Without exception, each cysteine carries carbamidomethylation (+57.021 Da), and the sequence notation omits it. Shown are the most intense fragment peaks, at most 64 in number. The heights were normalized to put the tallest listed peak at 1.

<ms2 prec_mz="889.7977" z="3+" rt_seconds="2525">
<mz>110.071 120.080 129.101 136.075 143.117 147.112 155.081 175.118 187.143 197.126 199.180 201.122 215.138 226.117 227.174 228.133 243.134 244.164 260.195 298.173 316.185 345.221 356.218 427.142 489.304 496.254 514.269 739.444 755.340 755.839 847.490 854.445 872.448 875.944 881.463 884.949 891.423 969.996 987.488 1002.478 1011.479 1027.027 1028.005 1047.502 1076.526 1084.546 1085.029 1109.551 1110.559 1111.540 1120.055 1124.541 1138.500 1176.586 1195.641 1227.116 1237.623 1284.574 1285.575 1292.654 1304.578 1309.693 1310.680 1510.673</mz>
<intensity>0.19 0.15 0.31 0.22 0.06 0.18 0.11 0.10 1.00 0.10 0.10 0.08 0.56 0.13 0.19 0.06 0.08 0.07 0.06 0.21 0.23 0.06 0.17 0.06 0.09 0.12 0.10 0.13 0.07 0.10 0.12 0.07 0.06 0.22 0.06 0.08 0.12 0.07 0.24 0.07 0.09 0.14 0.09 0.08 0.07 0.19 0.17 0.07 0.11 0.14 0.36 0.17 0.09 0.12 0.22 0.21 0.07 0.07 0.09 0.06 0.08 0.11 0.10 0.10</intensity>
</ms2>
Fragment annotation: no ion series assigned
Match: unidentified
Measured neutral mass: 2666.371 Da

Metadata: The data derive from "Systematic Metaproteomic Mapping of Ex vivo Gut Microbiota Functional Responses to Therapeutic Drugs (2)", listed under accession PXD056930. The study tests how 312 therapeutic compounds affect the metaproteomes of six ex vivo cultured human gut microbiota, looking at functional redundancy and antimicrobial resistance proteins. This deposit holds two label-free runs from the drug-screen plates. Recorded for this sample: organism: human gut metagenome; material: feces (ex vivo cultured gut microbiota). The digest was prepared with trypsin. Instrument = Orbitrap Exploris 480; fragmentation = HCD.